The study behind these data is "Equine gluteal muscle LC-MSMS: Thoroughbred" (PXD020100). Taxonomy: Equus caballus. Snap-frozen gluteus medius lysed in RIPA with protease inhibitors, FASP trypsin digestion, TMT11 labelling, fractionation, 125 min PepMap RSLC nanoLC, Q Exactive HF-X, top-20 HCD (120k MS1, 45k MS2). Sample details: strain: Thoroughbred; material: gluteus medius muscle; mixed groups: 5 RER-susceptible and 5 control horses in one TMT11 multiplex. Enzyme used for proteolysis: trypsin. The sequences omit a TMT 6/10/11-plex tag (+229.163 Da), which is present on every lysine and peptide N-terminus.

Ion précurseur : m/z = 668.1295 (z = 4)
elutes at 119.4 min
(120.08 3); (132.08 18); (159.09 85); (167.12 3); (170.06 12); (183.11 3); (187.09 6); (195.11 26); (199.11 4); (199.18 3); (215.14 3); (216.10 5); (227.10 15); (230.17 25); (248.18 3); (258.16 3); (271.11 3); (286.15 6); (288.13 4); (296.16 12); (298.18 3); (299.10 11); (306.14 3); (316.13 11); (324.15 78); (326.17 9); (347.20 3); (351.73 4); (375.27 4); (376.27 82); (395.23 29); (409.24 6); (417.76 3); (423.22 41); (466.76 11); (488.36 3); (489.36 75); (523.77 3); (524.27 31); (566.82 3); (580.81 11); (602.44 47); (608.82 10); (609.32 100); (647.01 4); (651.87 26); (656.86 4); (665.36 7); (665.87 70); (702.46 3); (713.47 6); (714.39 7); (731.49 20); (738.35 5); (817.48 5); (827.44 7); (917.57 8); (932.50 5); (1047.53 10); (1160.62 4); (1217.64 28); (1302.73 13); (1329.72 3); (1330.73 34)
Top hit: KDDDDLGIPPEVWELLK [99%]
Modifications: only the fixed ones | Calculated mass: 2668.4932 Da | Precursor mass error: -1.6 ppm | Matched intensity: 83% | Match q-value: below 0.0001 | Organism: Equus caballus | Neutral mass: 2668.489 Da | Stretches of unproven order: K1-D2, P10-E11
Fragment matches:
  159.09 imm. W
  167.12 PP-CO internal
  195.11 PP internal
  199.11 PE-CO internal
  227.10 PE internal
  230.17 cleaved tag
  258.16 VW-CO internal
  286.15 VW internal
  288.13 WE-CO internal
  306.14 PPE-H2O internal
  316.13 WE internal
  324.15 PPE internal
  326.17 PEV internal
  351.73 b2++
  376.27 y1
  409.24 b3++
  423.22 PPEV internal
  466.76 b4++
  489.36 y2
  524.27 b5++
  580.81 b6++
  602.44 y3
  609.32 b7++
  656.86 b8-H2O++
  665.87 b8++
  702.46 b2
  713.47 y4-H2O
  714.39 b9++
  731.49 y4
  738.35 PPEVWE internal
  817.48 b3
  827.44 b11++
  917.57 y5
  932.50 b4
  1047.53 b5
  1160.62 b6
  1217.64 b7
  1302.73 a8
  1330.73 b8